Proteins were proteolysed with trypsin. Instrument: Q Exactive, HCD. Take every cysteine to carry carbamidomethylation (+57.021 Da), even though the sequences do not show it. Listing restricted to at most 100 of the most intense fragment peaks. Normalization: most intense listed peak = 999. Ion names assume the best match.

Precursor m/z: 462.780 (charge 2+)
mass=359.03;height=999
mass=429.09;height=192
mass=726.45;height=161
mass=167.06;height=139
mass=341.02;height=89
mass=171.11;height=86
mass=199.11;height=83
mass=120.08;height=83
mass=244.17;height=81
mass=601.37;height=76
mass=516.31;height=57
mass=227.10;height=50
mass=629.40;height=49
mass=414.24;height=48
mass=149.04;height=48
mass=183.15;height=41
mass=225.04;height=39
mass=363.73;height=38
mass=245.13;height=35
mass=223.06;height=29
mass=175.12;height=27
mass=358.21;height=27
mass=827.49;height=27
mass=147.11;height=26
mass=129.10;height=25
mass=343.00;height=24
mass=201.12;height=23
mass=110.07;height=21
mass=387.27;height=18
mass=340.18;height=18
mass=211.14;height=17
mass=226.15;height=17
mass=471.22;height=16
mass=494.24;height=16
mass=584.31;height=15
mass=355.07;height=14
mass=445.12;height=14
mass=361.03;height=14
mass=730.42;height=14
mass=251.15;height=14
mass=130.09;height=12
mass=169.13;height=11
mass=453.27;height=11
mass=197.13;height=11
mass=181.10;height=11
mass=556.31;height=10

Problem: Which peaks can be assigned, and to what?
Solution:
175.12: y1 +R
387.27: y3 +IV
516.31: y4 +E
629.40: y5 +L
726.45: y6 +P
363.73: y6^2
199.11: b2 +PT
181.10: b2-H2O
171.11: a2

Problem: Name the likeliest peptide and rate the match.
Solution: PTPLEIVR (99%)

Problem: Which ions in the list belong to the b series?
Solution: b2.